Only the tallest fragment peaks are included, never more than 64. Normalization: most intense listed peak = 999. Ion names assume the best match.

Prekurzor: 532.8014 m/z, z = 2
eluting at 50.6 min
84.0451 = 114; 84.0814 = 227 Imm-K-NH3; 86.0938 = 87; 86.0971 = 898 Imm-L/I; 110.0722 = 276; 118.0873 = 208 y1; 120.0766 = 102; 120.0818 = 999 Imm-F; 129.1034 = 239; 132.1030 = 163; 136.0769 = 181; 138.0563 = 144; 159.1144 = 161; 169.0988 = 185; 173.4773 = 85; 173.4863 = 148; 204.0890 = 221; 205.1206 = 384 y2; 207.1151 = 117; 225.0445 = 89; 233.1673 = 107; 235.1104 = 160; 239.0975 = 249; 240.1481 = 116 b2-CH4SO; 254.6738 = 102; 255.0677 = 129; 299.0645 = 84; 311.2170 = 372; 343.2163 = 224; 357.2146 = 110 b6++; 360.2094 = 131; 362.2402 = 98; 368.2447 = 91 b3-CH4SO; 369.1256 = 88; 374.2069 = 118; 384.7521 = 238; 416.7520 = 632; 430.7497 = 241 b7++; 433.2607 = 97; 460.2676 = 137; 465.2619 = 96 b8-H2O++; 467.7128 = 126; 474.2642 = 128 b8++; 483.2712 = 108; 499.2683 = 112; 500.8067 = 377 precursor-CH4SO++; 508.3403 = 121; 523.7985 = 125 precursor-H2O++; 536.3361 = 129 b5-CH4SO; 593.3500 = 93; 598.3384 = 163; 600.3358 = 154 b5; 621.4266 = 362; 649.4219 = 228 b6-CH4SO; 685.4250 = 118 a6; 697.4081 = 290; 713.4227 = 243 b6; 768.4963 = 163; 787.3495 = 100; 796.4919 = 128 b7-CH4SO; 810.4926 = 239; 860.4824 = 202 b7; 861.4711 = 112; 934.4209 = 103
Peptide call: RM[Oxidation]KPALFSV (99%)
Molecular formula: C48H81N13O12S; Precursor error: +3.2 ppm; Bonds covered: 4 of 8; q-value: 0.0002

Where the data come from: The sample is from Homo sapiens. Conditions of this sample: run type: fraction series; strain: SK-N-MC expressing HLA-A*02:01; material: cells; health: Ewing sarcoma; treatment: interferon gamma; dose: 100 IU/mL; time: 24 h; extract: HLA class I peptides (bb7.2 immunoprecipitation); fraction: 4. Enzyme field: none; sample not digested. These are HCD spectra acquired on Orbitrap Fusion.